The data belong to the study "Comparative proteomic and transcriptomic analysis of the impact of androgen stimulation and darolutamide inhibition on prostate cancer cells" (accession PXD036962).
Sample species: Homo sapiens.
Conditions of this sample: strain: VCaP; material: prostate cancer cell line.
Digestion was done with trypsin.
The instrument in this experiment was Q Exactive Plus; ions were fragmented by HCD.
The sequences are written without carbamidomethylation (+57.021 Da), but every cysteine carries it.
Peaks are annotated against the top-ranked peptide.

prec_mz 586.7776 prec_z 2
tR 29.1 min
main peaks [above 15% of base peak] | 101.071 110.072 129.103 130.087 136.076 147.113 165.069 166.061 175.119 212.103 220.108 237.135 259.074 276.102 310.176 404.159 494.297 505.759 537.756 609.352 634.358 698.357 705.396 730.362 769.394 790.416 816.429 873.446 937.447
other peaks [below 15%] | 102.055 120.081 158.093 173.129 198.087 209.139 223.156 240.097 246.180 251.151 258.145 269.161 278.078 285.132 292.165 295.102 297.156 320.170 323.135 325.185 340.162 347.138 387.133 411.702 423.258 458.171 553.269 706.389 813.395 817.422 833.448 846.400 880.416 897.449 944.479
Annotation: 147.113 y1+ | 310.176 y2+ | 423.258 y3+ | 494.297 y4+ | 698.357 y6+ | 769.394 y7+ | 897.449 y8+ | 276.102 b2+ | 404.159 b3+ | 129.103 y1-H2O+ | 130.087 y1-NH3+ | 292.165 y2-H2O+ | 634.358 y6-CH4SO+ | 705.396 y7-CH4SO+ | 833.448 y8-CH4SO+ | 880.416 y8-NH3+ | 212.103 b2-CH4SO+ | 259.074 b2-NH3+ | 340.162 b3-CH4SO+ | 387.133 b3-NH3+ | 458.171 b4-NH3+ | 347.138 internal-AGM[Oxidation]A | 101.071 Q immonium | 136.076 Y immonium
Proposed sequence: M[Oxidation]QQAGM[Oxidation]ALYK (0.99)
Mass error: +3.5 ppm; Share of listed intensity explained: 48%; Cleavages seen: 7 of 9; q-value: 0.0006; Species: Homo sapiens; Residues the ladder does not order: M1-Q2, G5-M6